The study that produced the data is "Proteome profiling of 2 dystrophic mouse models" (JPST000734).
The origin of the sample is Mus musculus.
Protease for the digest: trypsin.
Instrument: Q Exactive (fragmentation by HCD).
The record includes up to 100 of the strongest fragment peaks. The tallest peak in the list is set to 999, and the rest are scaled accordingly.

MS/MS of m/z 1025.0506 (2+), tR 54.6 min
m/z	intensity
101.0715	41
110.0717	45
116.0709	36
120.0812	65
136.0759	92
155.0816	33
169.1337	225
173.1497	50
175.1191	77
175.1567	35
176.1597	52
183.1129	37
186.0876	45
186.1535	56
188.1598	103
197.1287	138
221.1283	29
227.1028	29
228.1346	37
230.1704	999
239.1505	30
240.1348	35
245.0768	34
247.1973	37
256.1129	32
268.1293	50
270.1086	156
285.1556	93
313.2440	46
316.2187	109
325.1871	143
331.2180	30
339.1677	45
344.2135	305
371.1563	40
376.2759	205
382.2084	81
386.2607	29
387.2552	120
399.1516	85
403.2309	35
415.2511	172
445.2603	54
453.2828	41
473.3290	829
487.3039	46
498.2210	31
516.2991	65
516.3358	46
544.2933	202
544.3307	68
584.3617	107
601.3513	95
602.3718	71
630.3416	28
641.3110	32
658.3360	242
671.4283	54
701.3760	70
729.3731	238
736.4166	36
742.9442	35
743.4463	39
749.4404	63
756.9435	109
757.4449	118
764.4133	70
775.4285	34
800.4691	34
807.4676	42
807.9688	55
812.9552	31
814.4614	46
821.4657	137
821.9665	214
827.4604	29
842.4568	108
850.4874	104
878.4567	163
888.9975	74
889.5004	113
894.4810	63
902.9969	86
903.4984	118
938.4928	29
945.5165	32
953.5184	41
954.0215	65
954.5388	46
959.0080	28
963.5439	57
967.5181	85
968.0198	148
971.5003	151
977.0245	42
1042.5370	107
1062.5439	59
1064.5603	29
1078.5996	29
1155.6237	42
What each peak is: 116.0709: y_1 +P | 894.4810: y_5 | 1078.5996: y_7 +AL | 344.2135: b_1 +(+229.16)-N | 415.2511: b_2 +A | 544.2933: b_3 +E | 658.3360: b_4 +N | 729.3731: b_5 +A | 842.4568: b_6 +I | 971.5003: b_7 +E | 1042.5370: b_8 +A | 1155.6237: b_9 +L | 756.9435: b_10^2 +K(+229.16) | 821.4657: b_11^2 +E | 902.9969: b_12^2 +Y | 967.5181: b_13^2 +E | 227.1028: y_2-H2O | 641.3110: b_4-NH3 | 812.9552: b_11-NH3^2 | 959.0080: b_13-NH3^2 | 316.2187: a_1 | 387.2552: a_2 | 516.2991: a_3 | 630.3416: a_4 | 701.3760: a_5 | 814.4614: a_6 | 671.4283: internal-EALK(+229.16) | 136.0759: imm Y | 230.1704: cleaved tag | 757.4449: b_10^2 isotope | 821.9665: b_11^2 isotope | 903.4984: b_12^2 isotope | 968.0198: b_13^2 isotope
Top candidate: (+229.16)-NAENAIEALK(+229.16)EYEP
Estimated confidence: firm, 99%
Elemental formula: C85[13C]8H147N19[15N]2O30 | Error: +1.7 ppm | Matched intensity: 47% | Order not fixed by the main ion series: none